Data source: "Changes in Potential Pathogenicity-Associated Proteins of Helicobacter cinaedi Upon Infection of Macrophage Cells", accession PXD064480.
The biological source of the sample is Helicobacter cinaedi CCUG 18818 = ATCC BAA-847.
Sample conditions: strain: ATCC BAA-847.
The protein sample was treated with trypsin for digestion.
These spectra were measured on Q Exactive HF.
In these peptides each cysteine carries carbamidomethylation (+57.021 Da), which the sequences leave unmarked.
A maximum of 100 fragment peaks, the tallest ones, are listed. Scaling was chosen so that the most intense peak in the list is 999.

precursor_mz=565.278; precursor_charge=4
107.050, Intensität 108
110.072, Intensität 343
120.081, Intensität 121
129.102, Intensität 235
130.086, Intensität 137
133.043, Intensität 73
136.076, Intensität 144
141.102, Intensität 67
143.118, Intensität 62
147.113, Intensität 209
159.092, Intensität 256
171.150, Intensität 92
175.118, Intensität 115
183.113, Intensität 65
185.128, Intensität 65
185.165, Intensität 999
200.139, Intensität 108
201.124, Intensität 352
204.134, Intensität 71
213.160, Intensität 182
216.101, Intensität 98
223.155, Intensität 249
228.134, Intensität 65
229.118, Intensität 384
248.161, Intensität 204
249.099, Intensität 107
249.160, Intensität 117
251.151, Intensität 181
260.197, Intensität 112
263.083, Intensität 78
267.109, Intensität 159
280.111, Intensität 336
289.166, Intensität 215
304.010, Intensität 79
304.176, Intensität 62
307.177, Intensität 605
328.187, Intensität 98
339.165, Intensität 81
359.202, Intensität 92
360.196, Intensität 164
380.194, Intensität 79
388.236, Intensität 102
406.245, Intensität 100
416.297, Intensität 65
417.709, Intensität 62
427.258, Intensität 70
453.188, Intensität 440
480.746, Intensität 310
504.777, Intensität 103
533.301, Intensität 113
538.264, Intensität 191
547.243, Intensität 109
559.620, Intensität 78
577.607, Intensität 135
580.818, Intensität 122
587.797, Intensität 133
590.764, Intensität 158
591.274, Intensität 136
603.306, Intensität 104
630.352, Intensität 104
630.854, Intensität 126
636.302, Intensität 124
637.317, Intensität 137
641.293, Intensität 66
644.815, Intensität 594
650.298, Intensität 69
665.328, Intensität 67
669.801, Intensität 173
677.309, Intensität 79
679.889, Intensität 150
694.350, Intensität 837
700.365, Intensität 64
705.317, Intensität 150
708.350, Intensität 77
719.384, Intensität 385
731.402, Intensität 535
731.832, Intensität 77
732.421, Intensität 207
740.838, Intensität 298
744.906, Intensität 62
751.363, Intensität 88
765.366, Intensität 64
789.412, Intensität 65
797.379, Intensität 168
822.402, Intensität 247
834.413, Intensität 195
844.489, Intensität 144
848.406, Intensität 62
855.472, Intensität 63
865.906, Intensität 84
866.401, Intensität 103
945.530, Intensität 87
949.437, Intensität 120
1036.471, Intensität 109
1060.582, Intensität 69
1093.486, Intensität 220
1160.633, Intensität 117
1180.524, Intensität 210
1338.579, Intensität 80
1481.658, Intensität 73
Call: VIWEHIAAGTSGSDDWRETK
Posterior probability: 99%
Modified residues: none
Calculated mass: 2257.0764 Da
Intensity explained: 38%
Bonds covered: 16 of 19
Protein: Secreted protein (hcp, A0AAI8MNA1)
Measured neutral mass: 2257.083 Da
Peak identities: 147.11 is y1 +K; 248.16 is y2 +T; 533.30 is y4 +RE; 719.38 is y5 +W; 360.20 is y5++; 834.41 is y6 +D; 417.71 is y6++; 949.44 is y7 +D; 1036.47 is y8 +S; 1093.49 is y9 +G; 547.24 is y9++; 1180.52 is y10 +S; 590.76 is y10++; 641.29 is y11++ +T; 1338.58 is y12 +G; 669.80 is y12++; 705.32 is y13++ +A; 740.84 is y14++ +A; 797.38 is y15++ +I; 865.91 is y16++ +H; 577.61 is y16+++; 213.16 is b2 +VI; 129.10 is y1-H2O; 130.09 is y1-NH3; 731.83 is y14-H2O++; 185.17 is a2; 380.19 is int(EHI); 453.19 is int(WEH); 110.07 is imm. H; 159.09 is imm. W; 866.40 is y16++ iso1